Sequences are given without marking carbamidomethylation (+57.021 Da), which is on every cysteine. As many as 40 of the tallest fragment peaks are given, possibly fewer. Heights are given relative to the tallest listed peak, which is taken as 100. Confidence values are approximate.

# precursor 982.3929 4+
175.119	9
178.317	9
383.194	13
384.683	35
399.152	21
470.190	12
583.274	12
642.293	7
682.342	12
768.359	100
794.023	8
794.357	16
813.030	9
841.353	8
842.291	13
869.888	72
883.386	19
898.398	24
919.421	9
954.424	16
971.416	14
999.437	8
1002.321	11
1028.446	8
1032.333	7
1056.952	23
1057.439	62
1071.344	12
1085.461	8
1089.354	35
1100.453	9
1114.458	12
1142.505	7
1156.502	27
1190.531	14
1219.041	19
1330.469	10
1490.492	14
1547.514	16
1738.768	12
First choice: DGWHCECSPGSCGPGLDCVPEGDALVCADPCQAHR (0.85)
Modifications: only the fixed ones
Precursor error: -0.1 ppm
Matched intensity: 46%
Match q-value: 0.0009
Taxon: Homo sapiens
Neutral mass: 3925.542 Da
Cleavage: one end was not made by the enzyme
Order not fixed by the main ion series: D1-S8, P9-G13, P14-L16, D17-V19, P20-V26, P30-H34
Ions assigned: y1+ 175.119; y6+ 768.359; y6++ 384.683; y7+ 883.386; y8+ 954.424; y9+ 1114.458; y16++ 898.398; y19++ 1085.461; y22++ 1219.041; y22+++ 813.030; b8+ 1032.333; b13+ 1490.492; y15-NH3++ 841.353; PGLD internal 383.194; PEGD internal 399.152; PEGDA internal 470.190; PEGDAL internal 583.274; PGLDCV internal 642.293

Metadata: Taxonomy: Homo sapiens. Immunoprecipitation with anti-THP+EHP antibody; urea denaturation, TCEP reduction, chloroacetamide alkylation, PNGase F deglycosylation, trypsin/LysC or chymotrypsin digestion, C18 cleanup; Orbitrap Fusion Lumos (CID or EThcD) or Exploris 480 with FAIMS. Recorded for this sample: method: Orbitrap Fusion Lumos, trypsin digest, EThcD. Proteolysis was carried out with trypsin. MS2 fragmentation method: HCD.